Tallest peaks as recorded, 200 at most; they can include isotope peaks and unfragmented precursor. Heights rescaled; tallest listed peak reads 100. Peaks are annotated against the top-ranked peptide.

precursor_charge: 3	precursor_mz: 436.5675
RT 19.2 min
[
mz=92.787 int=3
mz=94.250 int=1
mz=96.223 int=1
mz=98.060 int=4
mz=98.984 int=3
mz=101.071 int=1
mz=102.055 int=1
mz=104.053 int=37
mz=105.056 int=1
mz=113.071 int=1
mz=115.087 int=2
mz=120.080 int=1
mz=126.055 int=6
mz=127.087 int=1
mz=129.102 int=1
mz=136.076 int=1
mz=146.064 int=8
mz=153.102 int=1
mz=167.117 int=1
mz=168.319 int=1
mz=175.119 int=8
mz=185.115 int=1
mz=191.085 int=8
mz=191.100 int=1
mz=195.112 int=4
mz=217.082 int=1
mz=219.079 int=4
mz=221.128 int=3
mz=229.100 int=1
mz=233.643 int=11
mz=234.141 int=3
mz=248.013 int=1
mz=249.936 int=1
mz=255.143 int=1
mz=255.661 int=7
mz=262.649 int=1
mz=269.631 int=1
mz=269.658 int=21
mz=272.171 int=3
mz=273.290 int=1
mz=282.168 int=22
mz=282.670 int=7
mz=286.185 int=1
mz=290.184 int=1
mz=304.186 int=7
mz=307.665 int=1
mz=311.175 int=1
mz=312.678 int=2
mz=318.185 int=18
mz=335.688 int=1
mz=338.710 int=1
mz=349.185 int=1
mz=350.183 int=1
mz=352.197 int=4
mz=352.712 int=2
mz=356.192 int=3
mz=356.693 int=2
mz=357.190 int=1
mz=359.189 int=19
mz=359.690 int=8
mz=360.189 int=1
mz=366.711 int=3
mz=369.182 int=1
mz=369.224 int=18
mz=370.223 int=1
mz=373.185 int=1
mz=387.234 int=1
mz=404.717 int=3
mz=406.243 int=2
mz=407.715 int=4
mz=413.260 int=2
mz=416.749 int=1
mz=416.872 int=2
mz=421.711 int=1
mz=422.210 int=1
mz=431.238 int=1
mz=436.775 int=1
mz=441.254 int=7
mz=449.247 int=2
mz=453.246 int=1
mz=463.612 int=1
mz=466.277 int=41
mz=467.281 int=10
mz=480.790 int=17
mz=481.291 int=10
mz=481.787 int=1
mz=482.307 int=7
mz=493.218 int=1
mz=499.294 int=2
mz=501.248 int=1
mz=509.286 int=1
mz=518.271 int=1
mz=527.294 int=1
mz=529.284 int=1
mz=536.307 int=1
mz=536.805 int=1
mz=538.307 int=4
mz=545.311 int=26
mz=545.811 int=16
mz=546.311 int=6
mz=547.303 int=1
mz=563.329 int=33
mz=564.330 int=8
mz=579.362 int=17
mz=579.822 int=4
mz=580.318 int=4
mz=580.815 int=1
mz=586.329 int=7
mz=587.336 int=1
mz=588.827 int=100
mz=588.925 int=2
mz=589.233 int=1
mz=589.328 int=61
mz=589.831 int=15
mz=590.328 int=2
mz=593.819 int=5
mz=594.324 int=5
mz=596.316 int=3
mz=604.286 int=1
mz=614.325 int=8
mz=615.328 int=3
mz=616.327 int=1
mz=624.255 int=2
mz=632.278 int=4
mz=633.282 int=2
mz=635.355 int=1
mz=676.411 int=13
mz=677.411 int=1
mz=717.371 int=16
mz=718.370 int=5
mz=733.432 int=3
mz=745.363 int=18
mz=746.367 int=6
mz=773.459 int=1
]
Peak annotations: y11^2 = 588.827, y11^2+i = 589.328, y4 = 466.277, Imm-M = 104.053, y5 = 563.329, y10^2 = 545.311, y5^2 = 282.168, y3 = 369.224, b7 = 745.363, y9^2 = 480.790, a7 = 717.371, y10^2+i = 545.811, y11^2+2i = 589.831, y6 = 676.411, y4^2 = 233.643, y4+i = 467.281, y9^2+i = 481.291, y5+i = 564.330, a2 = 191.085, y1 = 175.119, y5^2+i = 282.670, b7+i = 746.367, y10^2+2i = 546.311, a7+i = 718.370, PP internal = 195.112, y11-18^2 = 579.822, y3-17 = 352.197, y11-18^2+i = 580.318, b2 = 219.079, b6 = 632.278, y2 = 272.171, y7 = 733.432, y4-17 = 449.247, y11^2+3i = 590.328, b6+i = 633.282, y6^2 = 338.710, b7^2 = 373.185, y3^2 = 185.115, b8^2 = 421.711, a6 = 604.286, y10-18^2+i = 536.805, SE internal = 217.082, y10-18^2 = 536.307, y6+i = 677.411, y11-18^2+2i = 580.815, PP-28 internal = 167.117, Imm-E = 102.055, y2-17 = 255.143, EGR(+14.02) internal = 357.190, Imm-M+i = 105.056
Peptide: MSEGR(+14.02)GLPPPPR (high)
Calculated monoisotopic mass: 1306.6816 Da
Explained intensity: 69%
Bonds covered: 10 of 11
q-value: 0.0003
Protein match: Scaffold attachment factor B1 (SAFB, Q15424)
Location: 807-818
Observed mass: 1306.681 Da

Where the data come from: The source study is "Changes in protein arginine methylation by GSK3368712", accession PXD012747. The sample was taken from Homo sapiens. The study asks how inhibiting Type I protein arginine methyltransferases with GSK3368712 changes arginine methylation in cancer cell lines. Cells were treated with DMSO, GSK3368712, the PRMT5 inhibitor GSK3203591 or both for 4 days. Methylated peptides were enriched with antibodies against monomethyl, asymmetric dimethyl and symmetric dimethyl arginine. Digestion was done with trypsin. Peptide fragmentation: HCD.